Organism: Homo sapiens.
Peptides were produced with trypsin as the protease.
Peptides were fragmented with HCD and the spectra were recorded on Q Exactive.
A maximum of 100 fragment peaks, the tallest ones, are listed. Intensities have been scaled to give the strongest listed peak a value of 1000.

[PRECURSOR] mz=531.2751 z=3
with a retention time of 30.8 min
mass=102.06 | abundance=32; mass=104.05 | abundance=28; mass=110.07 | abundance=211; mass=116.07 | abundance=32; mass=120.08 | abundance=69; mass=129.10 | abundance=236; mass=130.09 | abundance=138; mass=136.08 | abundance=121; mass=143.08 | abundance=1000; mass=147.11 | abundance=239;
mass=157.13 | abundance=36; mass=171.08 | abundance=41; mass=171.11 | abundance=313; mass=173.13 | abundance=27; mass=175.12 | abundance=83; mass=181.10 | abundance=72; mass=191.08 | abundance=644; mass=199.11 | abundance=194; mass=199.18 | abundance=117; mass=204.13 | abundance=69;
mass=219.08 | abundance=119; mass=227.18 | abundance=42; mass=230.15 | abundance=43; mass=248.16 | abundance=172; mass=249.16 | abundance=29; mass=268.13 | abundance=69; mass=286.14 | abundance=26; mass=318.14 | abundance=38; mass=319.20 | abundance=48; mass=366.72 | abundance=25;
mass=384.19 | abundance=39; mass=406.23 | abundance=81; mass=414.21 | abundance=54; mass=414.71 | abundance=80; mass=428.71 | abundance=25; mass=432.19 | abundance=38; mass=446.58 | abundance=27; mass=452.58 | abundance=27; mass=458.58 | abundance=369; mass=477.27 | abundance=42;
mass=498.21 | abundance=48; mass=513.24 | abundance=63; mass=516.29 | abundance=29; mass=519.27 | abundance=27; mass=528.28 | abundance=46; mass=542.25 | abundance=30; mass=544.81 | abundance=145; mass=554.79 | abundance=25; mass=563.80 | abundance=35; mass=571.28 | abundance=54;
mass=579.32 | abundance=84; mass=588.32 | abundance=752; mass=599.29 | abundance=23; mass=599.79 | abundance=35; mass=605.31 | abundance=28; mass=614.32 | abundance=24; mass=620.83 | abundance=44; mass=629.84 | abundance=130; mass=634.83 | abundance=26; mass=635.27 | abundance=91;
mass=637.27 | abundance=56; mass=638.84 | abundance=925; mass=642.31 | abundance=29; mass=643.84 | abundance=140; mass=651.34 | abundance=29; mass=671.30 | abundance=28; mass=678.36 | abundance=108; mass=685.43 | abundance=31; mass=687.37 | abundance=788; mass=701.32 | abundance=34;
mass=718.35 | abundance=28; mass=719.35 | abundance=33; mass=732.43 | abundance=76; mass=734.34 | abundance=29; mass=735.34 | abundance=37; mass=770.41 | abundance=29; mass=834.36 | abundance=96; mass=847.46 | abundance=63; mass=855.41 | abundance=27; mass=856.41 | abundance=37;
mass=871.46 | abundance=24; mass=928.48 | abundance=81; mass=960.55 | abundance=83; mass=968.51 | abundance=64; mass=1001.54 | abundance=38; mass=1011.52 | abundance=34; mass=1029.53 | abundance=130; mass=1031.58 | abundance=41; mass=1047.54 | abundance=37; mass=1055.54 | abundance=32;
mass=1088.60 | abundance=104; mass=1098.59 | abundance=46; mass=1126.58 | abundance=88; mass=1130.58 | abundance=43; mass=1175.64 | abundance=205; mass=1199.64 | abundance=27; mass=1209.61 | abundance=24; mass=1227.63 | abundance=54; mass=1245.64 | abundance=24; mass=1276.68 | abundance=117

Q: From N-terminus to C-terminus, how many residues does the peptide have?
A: The peptide is 16 residues long.

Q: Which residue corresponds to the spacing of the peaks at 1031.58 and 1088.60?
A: Gap: 57.02 | Match: glycine (G) | Residue mass: 57.02

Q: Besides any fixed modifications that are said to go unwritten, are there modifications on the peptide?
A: No, nothing to report.

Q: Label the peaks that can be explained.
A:
104.05  imm(M)
116.07  y2-NH3²⁺
129.10  y1-H2O
130.09  y1-NH3
147.11  y1
171.11  internal VA
181.10  internal PT-H2O
191.08  a2
199.11  internal PT
219.08  b2
230.15  y2-H2O
248.16  y2
268.13  internal PTS-H2O
286.14  internal PTS
319.20  y3
366.72  y7²⁺
406.23  y4
458.58  y14³⁺
477.27  y5
516.29  y10²⁺
544.81  y11²⁺
579.32  y12-H2O²⁺
588.32  y12²⁺
629.84  y13-H2O²⁺
638.84  y13²⁺
678.36  y14-H2O²⁺
687.37  y14²⁺
732.43  y7
847.46  y8
960.55  y9
1031.58  y10
1088.60  y11
1175.64  y12
1276.68  y13

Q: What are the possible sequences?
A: {"SMPTSGALDRVASATK": 0.99}